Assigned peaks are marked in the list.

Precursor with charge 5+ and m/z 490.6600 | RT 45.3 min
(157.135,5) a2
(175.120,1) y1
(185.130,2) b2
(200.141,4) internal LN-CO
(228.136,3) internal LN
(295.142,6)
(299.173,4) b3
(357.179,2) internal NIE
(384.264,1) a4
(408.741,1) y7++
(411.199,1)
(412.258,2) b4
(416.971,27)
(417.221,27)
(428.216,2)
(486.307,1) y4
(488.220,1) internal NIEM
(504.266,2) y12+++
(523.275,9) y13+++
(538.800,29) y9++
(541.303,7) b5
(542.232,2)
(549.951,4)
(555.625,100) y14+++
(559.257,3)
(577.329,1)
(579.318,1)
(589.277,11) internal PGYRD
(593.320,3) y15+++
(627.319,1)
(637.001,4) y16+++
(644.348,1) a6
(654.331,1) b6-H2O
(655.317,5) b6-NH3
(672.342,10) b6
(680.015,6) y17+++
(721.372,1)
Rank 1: ALNIEMLPGYRDPYSSRPLTR
Probability correct: 99%
Competing matches: nothing close
Mods: none | Chemical formula: C108H173N31O32S | Monoisotopic mass: 2448.2584 Da | Mass error: +2.1 ppm | Share of listed intensity explained: 74% | Bond coverage: 12 of 20 | Source protein: Procollagen galactosyltransferase 2 (COLGALT2, Q8IYK4) | Position in protein: 388-408 | Organism: Homo sapiens | Order taken from the database: A1-L2, Y10-D12, P13-Y14, S15-R17, P18-T20

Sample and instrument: Sample source (organism): Homo sapiens. The proteins underwent trypsin digestion. The technique used to fragment the peptides was HCD.